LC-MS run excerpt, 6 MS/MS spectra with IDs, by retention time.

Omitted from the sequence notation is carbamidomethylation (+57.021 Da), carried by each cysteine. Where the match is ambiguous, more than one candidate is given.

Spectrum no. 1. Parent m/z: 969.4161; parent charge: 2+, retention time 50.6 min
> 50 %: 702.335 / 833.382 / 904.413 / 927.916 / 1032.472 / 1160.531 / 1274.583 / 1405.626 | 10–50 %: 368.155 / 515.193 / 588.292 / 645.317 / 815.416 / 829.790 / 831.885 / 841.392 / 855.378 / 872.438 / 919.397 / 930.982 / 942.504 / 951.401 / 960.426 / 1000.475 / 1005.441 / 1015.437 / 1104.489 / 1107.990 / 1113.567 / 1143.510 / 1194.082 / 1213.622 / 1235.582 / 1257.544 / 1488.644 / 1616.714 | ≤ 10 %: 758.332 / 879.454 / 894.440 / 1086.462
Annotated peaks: b3-NH3 at 368.155; b4-NH3 at 515.193; y5 at 588.292; y6 at 645.317; y7 at 702.335; y8 at 833.382; y9 at 904.413; y10-NH3 at 1015.437; y10 at 1032.472; y11-NH3 at 1143.510; y11 at 1160.531; y12-NH3 at 1257.544; y12 at 1274.583; y13 at 1405.626; y14-CH4SO at 1488.644; y15-CH4SO at 1616.714
Best match: QQQM(ox)MNQQAMGGPQGMR isolated at M+1
ID confidence: probable
Other possibilities: Q(deam)QQM(ox)MNQQAMGGPQGMR [unlikely]

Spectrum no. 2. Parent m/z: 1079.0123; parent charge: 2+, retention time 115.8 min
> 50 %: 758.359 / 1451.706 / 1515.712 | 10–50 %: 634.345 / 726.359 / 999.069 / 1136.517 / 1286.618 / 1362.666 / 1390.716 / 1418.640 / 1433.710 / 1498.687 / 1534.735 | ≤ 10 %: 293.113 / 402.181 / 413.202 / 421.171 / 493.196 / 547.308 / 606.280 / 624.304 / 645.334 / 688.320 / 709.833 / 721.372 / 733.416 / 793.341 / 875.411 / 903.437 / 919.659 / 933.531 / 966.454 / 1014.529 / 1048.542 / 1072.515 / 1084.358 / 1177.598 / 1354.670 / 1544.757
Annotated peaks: int. YEQ at 421.171; b4 at 493.196; y5 at 547.308; y6 at 634.345; y7 at 733.416; b7 at 793.341; y9 at 933.531; y10 at 1048.542; y11 at 1177.598; y13 at 1362.666; y14 at 1433.710; y15 at 1534.735
Best match: AEYEQTAGQEDSLVSSLEAK isolated at M+2
ID confidence: confident
Other possibilities: none found

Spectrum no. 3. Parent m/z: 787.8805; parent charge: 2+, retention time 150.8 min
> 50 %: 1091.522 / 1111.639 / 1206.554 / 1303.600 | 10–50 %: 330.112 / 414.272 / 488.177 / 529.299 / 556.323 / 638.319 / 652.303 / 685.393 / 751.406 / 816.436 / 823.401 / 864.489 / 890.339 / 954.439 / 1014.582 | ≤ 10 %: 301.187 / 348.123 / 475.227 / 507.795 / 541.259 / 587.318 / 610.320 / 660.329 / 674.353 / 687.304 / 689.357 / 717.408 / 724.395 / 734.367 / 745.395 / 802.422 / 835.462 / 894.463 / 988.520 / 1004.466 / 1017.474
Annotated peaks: y3 at 301.187; y4 at 414.272; int. PDGW(diox) at 488.177; y5 at 529.299; b6 at 541.259; y12 2+ at 652.303; y7 at 685.393; y8 at 816.436; y9-NH3 at 1017.474; y10 at 1091.522; y11 at 1206.554; y12 at 1303.600
Best match: TGIPDGW(diox)MGVDIGPK
ID confidence: probable
Other possibilities: none found

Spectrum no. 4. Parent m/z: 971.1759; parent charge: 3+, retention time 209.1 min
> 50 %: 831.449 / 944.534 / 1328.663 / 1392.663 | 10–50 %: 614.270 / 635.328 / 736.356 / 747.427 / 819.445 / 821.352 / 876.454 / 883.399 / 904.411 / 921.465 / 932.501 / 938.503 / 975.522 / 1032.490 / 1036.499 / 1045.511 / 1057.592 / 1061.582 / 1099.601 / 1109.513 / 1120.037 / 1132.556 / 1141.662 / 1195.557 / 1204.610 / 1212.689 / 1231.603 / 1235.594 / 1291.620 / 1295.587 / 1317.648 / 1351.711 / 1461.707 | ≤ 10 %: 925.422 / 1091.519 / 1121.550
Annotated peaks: y6 at 747.427; b7 at 819.445; y7 at 876.454; y8 at 975.522; b9 at 1061.582; y20 2+ at 1120.037; y10 at 1204.610; y11 at 1317.648; y13 at 1461.707
Best match: KITVTEFIETEGTGSLNDVEKTELEK isolated at M+1
ID confidence: probable
Other possibilities: none found

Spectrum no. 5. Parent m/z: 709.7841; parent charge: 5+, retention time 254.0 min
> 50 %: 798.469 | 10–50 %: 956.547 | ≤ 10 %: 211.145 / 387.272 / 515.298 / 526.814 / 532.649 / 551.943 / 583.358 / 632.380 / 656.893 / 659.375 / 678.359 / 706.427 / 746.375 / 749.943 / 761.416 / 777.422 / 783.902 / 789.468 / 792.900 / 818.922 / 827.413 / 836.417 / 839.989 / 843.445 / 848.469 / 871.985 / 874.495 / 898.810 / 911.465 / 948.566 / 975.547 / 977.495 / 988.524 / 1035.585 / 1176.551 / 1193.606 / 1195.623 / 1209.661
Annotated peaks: b2 at 211.145; y3 at 387.272; y9 2+ at 526.814; y14 3+ at 532.649; y10 2+ at 583.358; y11 2+ at 656.893; b6 at 659.375; y12 2+ at 706.427; y13 2+ at 749.943; y14-H2O 2+ at 789.468; b16-H2O 2+ at 792.900; y14 2+ at 798.469; b17-H2O 2+ at 836.417; y15-CH4SO 2+ at 839.989; y15 2+ at 871.985; y8-NH3 at 948.566
Best match: PLVSVYKPEDGTASGTSLM(ox)PSVFLSPLRPDLVR
ID confidence: probable
Other possibilities: none found

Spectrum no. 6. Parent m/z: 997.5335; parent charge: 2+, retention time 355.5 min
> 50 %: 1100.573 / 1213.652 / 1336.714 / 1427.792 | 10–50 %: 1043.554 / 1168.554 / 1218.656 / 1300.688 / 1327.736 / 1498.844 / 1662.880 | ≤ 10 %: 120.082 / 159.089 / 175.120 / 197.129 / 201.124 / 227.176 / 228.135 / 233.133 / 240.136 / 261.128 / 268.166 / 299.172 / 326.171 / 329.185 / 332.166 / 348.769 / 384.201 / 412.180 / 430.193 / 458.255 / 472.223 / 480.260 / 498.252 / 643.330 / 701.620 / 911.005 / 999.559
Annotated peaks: F immonium at 120.082; y1 at 175.120; b2-CH4SO at 197.129; int. SL at 201.124; int. LI at 227.176; a2 at 233.133; b2 at 261.128; b3-CH4SO at 268.166; b3 at 332.166; y4 at 480.260; y5 at 643.330; y9 at 1043.554; y10 at 1100.573; y11 at 1213.652; y13 at 1427.792; y14 at 1498.844
Best match: M(ox)LAYATLIGSSLLYFTGR isolated at M+1
ID confidence: confident
Other possibilities: none found

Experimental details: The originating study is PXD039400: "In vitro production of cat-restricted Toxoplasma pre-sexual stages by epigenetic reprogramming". The study's record names Homo sapiens and Toxoplasma gondii RH. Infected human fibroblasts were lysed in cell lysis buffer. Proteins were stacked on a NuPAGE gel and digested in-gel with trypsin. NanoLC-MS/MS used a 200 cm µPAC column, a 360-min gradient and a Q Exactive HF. Sample details: strain: RH AP2XII-1 mAID / AP2XI-2 mAID; material: infected human foreskin fibroblast cells; genotype: AP2XII-1 and AP2XI-2 conditional double knockdown (auxin-inducible degron); treatment: indole-3-acetic acid (AP2 depletion); time: 48 h; medium: DMEM with 10% fetal bovine serum. Digestion: trypsin. Acquisition was done on Q Exactive HF.